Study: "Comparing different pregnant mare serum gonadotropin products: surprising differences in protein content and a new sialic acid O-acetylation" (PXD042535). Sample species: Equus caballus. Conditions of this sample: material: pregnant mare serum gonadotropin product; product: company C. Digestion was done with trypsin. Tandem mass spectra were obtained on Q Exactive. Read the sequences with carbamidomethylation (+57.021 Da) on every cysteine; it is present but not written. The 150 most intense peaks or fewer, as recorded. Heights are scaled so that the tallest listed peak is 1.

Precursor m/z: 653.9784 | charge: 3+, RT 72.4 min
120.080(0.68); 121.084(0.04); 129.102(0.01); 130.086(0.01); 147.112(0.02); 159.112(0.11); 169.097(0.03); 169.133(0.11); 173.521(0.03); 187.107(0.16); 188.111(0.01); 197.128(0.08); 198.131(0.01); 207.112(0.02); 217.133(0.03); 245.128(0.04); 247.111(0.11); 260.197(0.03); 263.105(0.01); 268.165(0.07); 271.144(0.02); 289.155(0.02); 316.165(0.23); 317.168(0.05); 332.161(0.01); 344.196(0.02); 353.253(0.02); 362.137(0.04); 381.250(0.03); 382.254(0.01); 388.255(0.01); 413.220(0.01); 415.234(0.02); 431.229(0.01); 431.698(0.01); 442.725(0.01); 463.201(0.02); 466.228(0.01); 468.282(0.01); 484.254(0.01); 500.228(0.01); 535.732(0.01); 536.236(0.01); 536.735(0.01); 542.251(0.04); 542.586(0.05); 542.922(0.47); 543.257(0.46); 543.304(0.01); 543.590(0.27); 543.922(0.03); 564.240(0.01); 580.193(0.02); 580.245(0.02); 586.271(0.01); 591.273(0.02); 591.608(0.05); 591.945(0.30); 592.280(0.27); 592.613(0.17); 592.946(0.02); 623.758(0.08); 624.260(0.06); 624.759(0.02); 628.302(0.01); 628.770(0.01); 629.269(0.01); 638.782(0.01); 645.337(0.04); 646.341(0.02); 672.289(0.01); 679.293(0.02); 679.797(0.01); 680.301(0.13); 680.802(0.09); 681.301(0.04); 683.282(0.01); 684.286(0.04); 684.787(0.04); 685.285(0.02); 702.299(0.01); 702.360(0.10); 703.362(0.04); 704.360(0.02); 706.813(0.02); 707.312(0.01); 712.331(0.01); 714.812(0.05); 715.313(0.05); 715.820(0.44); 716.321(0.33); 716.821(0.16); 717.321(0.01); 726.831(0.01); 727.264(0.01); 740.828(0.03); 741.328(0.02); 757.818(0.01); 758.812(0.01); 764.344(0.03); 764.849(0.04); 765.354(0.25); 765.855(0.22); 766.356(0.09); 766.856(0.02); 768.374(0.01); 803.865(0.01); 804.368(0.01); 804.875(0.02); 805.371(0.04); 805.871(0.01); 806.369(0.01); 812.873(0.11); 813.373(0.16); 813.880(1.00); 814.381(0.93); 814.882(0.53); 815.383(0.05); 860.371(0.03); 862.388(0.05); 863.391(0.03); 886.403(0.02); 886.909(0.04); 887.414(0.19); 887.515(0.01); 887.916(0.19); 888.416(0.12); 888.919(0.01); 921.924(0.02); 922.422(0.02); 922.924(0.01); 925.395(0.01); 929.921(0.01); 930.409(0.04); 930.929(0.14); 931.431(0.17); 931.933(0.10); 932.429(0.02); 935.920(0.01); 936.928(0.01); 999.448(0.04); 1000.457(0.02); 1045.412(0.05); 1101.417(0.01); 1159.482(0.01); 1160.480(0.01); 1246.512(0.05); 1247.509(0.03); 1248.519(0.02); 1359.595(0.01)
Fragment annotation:
- 120.080: imm. F
- 121.084: imm. F isotope
- 129.102: y1-H2O
- 130.086: y1-NH3
- 147.112: y1
- 159.112: a2
- 169.097: b2-H2O
- 169.133: int(PV-CO)
- 187.107: b2
- 188.111: b2 isotope
- 197.128: int(PV)
- 198.131: int(PV) isotope
- 217.133: int(FP-CO)
- 245.128: int(FP)
- 260.197: y2
- 268.165: int(PVA)
- 316.165: b3-H2O
- 317.168: b3-H2O isotope
- 332.161: int(SFP)
- 344.196: int(FPV)
- 381.250: int(PVAL)
- 382.254: int(PVAL) isotope
- 388.255: y3
- 413.220: b4-H2O
- 415.234: int(FPVA)
- 431.229: b4
- 431.698: y7++
- 468.282: int(PVALS)
- 500.228: y8++
- 542.922: y14+++
- 543.257: y14+++ isotope
- 543.590: y14+++ 2nd isotope
- 543.922: y14+++ 3rd isotope
- 580.245: y9++
- 591.945: y15+++
- 592.280: y15+++ isotope
- 592.613: y15+++ 2nd isotope
- 592.946: y15+++ 3rd isotope
- 623.758: y10++
- 624.260: y10++ isotope
- 624.759: y10++ 2nd isotope
- 645.337: y5
- 646.341: y5 isotope
- 680.301: y11++
- 680.802: y11++ isotope
- 681.301: y11++ 2nd isotope
- 702.360: y6
- 703.362: y6 isotope
- 704.360: y6 2nd isotope
- 715.820: y12++
- 716.321: y12++ isotope
- 716.821: y12++ 2nd isotope
- 717.321: y12++ 3rd isotope
- 765.354: y13++
- 765.855: y13++ isotope
- 766.356: y13++ 2nd isotope
- 766.856: y13++ 3rd isotope
- 804.875: y14-H2O++
- 805.371: y14-NH3++
- 805.871: y14-NH3++ isotope
- 806.369: y14-NH3++ 2nd isotope
- 813.880: y14++
- 814.381: y14++ isotope
- 814.882: y14++ 2nd isotope
- 815.383: y14++ 3rd isotope
- 862.388: y7
- 863.391: y7 isotope
- 887.414: y15++
- 887.916: y15++ isotope
- 888.416: y15++ 2nd isotope
- 888.919: y15++ 3rd isotope
- 921.924: y16-H2O++
- 922.422: y16-H2O++ isotope
- 922.924: y16-H2O++ 2nd isotope
- 930.929: y16++
- 931.431: y16++ isotope
- 931.933: y16++ 2nd isotope
- 932.429: y16++ 3rd isotope
- 999.448: y8
- 1000.457: y8 isotope
- 1159.482: y9
- 1160.480: y9 isotope
- 1246.512: y10
- 1247.509: y10 isotope
- 1248.519: y10 2nd isotope
- 1359.595: y11
Hits:
- VSFPVALSCHCGPCQIK (confident)
Modified residues: only the fixed ones | Elemental formula: C84H134N24O24S3 | Calculated mass: 1958.9165 Da | Share of listed intensity explained: 86% | Backbone bonds with an ion: 15 of 16 | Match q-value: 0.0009